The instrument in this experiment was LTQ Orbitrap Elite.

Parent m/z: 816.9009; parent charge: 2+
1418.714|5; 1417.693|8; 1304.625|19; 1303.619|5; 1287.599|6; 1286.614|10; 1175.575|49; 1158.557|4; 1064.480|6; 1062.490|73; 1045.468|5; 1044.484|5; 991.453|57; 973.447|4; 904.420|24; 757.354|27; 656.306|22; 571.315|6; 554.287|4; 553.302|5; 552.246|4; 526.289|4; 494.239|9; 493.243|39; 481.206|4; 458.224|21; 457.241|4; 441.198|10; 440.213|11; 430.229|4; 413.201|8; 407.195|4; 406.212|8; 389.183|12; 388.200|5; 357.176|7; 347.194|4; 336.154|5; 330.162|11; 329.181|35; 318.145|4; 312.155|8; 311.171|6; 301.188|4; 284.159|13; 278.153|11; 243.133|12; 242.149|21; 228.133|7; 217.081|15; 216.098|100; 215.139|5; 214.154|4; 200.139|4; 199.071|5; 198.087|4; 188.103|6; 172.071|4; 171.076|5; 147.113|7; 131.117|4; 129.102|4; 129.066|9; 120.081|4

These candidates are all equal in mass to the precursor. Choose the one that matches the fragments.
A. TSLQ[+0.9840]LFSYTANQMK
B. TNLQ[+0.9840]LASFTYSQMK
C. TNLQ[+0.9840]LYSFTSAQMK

TNLQ[+0.9840]LASFTYSQMK (B).

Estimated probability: 0.99
Fragment annotation: imm(F) 120.08 | y1-H2O 129.10 | y1 147.11 | a2 188.10 | b2-H2O 198.09 | b2-NH3 199.07 | internal NL-CO 200.14 | internal LQ[+0.9840]-CO 215.14 | b2 216.10 | internal NL 228.13 | internal LQ[+0.9840] 243.13 | y2 278.15 | a3 301.19 | b3-H2O 311.17 | b3-NH3 312.16 | internal SFT-H2O 318.15 | b3 329.18 | internal SFT 336.15 | internal NLQ[+0.9840] 357.18 | y3-H2O 388.20 | y3-NH3 389.18 | y3 406.21 | internal ASFT 407.20 | a4 430.23 | b4-H2O 440.21 | b4-NH3 441.20 | b4 458.22 | y4 493.24 | y4+i 494.24 | b5-H2O 553.30 | b5-NH3 554.29 | y5 656.31 | y6 757.35 | y7 904.42 | y8-H2O 973.45 | y8 991.45 | y9-H2O 1044.48 | y9-NH3 1045.47 | y9 1062.49 | y10-NH3 1158.56 | y10 1175.58 | y11-H2O 1286.61 | y11-NH3 1287.60 | y11 1304.63 | y12 1417.69 | y12+i 1418.71